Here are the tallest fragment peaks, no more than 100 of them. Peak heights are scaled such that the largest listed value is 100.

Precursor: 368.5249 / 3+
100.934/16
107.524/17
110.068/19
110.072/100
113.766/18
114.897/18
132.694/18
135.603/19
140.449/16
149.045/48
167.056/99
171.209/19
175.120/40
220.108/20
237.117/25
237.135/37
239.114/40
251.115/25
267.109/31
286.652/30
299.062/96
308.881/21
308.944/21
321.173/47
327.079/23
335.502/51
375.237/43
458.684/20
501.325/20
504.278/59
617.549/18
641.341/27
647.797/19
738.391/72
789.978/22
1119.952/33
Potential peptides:
1) VHEPHETVR (near certain, 99%)
Modified residues: none
Theoretical neutral mass: 1102.5520 Da
Precursor error: +0.8 ppm
Backbone bonds with an ion: 7 of 8
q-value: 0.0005
Protein match: CTP synthase (pyrG, P9WHK7)
Location: 295-303
Precursor neutral mass: 1102.553 Da
Annotation: 110.072 imm H, 175.120 y1, 237.135 b2, 321.173 y5(2+), 335.502 y8(3+), 375.237 y3, 504.278 y4, 641.341 y5, 738.391 y6

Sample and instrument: The study's record names Homo sapiens and Mycobacterium tuberculosis H37Rv. Experimental condition: material: exhaled breath condensate; extract: total protein, trypsin digest. Peptides were generated by digestion with trypsin. The experiment used Q Exactive HF-X as its mass spectrometer.